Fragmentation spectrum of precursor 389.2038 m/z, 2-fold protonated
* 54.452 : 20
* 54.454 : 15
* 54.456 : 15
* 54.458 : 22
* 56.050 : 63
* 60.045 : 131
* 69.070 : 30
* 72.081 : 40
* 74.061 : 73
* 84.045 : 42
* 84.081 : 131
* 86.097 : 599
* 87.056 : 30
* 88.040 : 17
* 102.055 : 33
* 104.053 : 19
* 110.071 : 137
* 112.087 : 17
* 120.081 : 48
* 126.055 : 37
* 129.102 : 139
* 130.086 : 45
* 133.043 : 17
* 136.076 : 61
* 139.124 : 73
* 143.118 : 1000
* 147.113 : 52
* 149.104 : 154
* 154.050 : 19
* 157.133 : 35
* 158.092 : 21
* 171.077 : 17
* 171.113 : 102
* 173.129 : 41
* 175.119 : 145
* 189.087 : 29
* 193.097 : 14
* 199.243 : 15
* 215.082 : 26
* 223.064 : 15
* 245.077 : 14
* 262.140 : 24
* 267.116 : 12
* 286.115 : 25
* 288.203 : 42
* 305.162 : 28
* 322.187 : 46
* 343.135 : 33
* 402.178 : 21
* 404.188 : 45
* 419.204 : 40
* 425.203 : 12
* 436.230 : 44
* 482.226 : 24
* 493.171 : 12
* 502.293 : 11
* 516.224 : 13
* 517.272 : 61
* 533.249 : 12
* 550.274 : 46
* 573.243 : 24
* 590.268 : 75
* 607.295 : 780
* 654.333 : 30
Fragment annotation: 143.118 is a2 | 607.295 is y5 | 86.097 is L/I immonium | 175.119 is y1 | 171.113 is b2 | 590.268 is y5-NH3 | 120.081 is F immonium | 322.187 is y2 | 550.274 is y4 | 436.230 is y3 | 419.204 is y3-NH3 | 87.056 is N immonium | 305.162 is y2-NH3 | 286.115 is int(GNN) | 158.092 is y1-NH3 | 112.087 is R-NH3 immonium | 533.249 is y4-NH3
Putative peptide: GIGNNFR (99%)
Mods: none
Calculated mass: 776.3929 Da
Precursor mass error: +0.1 ppm
Intensity explained: 61%
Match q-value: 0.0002
Observed mass: 776.393 Da
Stretches of unproven order: G1-I2

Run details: Species of origin: Schistosoma mansoni. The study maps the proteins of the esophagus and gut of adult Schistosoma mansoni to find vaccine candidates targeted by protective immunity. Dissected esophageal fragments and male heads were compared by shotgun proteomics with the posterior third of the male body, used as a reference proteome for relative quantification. Recorded for this sample: material: esophageal fragment; time: adult, 45 days after mouse infection. Enzyme: trypsin.